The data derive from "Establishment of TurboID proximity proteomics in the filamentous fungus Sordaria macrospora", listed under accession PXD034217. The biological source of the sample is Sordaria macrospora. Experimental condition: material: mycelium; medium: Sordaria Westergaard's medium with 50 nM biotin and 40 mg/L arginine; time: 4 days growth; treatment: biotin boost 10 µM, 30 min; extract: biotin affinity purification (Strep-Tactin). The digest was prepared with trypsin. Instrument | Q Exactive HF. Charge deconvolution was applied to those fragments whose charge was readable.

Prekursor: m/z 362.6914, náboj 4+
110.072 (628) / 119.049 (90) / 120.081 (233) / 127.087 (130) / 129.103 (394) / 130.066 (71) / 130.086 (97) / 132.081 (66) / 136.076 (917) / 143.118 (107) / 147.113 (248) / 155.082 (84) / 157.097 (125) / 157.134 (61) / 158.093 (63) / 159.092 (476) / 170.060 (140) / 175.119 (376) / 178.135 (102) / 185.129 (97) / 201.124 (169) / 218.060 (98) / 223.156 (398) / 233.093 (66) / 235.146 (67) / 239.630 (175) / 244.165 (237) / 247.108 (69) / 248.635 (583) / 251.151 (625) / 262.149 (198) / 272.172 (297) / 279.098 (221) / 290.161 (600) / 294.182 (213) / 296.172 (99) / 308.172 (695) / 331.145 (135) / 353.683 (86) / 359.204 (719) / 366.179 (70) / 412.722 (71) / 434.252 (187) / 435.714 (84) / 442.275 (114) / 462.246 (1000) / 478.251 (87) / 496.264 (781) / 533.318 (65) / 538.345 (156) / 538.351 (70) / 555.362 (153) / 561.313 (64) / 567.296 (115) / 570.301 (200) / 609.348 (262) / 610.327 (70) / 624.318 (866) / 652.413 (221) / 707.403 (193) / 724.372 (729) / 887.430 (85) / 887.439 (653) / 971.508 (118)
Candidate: HIGPGVYDIHSPR - firm, 99%
Monoisotopic mass: 1446.7368 Da | Explained intensity: 67% | Backbone bonds with an ion: 10 of 12 | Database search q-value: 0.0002 | Source protein: 5-methyltetrahydropteroyltriglutamate--homocysteine S-methyltransferase (SMACR_05345, A0A8S8ZWH3) | Residues: 696-708 | Organism: Sordaria macrospora | Neutral mass: 1446.736 Da | Order not fixed by the main ion series: H1-I2, P4-G5
Peaks accounted for:
| m/z | ion |
|---|---|
| 175.119 | y1 |
| 272.172 | y2 |
| 359.204 | y3 |
| 496.264 | y4 |
| 248.635 | y4^2 |
| 609.348 | y5 |
| 887.439 | y7 |
| 251.151 | b2 |
| 308.172 | b3 |
| 462.246 | b5 |
| 561.313 | b6 |
| 724.372 | b7 |
| 158.093 | y1-17 |
| 478.251 | y4-18 |
| 239.630 | y4-18^2 |
| 296.172 | y5-18^2 |
| 435.714 | y7-17^2 |
| 290.161 | b3-18 |
| 223.156 | a2 |
| 434.252 | a5 |
| 533.318 | a6 |
| 127.087 | int GP-28 |
| 129.103 | int GV-28 |
| 155.082 | int GP |
| 157.097 | int GV |
| 279.098 | int YD |
| 366.179 | int DIH |
| 110.072 | imm(H) |
| 136.076 | imm(Y) |